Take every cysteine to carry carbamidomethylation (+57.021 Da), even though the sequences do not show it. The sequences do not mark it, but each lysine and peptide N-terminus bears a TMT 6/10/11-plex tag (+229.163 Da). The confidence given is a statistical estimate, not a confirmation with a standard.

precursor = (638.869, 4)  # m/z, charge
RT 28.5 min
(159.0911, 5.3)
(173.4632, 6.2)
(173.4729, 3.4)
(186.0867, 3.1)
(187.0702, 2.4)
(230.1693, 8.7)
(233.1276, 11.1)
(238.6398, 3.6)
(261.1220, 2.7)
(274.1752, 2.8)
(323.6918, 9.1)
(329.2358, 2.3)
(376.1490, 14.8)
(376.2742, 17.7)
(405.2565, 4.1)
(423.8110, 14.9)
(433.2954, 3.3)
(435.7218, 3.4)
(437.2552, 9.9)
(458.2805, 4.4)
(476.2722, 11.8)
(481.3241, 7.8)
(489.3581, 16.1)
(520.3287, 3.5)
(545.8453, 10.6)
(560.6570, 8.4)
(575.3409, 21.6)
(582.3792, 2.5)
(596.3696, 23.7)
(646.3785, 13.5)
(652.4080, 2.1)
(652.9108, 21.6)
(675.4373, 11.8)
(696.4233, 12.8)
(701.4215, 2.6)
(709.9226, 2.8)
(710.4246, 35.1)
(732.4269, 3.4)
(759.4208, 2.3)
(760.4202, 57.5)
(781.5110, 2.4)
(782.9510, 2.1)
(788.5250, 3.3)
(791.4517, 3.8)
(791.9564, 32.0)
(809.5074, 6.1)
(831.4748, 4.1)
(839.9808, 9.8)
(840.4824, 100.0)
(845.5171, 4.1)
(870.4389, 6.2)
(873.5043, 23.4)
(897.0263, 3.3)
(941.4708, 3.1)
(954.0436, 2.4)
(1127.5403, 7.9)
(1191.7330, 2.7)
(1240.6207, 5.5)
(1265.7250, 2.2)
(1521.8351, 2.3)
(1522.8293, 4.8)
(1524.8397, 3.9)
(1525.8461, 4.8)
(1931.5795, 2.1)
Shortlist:
1) VM[+15.9949]VANLPYDLTEDKLK, 0.99
PTMs: oxidation on M2; Share of listed intensity explained: 77%; Species: Chaetomium thermophilum
Identified fragments: y1 (376.2742) | y2 (489.3581) | y3 2+ (423.8110) | y4 2+ (481.3241) | y5 2+ (545.8453) | y6 (1191.7330) | y6 2+ (596.3696) | y7 2+ (652.9108) | y8 2+ (710.4246) | y9 2+ (791.9564) | y10 2+ (840.4824) | y10 3+ (560.6570) | y11 2+ (897.0263) | y12 2+ (954.0436) | b1 (329.2358) | b2 (476.2722) | b3 (575.3409) | b4 (646.3785) | b5 (760.4202) | b6 (873.5043) | y8-H2O 2+ (701.4215) | y9-H2O 2+ (782.9510) | y10-H2O 2+ (831.4748) | b4-CH4SO (582.3792) | b5-CH4SO (696.4233) | b6-CH4SO (809.5074) | a5 (732.4269) | int. AN (186.0867) | int. PY-CO (233.1276) | int. PY (261.1220) | int. PYD (376.1490) | whole tag (230.1693)

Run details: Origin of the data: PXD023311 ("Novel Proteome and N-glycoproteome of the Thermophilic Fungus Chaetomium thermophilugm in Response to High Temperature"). organism=Thermochaetoides thermophila. Sample conditions: strain: CGMCC 3.17990; material: mycelium; medium: CCM medium; time: 3 days growth; temperature: 30, 50 and 55 °C mixed in one TMT set; fraction: 7. The digestion used trypsin. The mass spectrometer used was Q Exactive Plus, with HCD as the fragmentation method.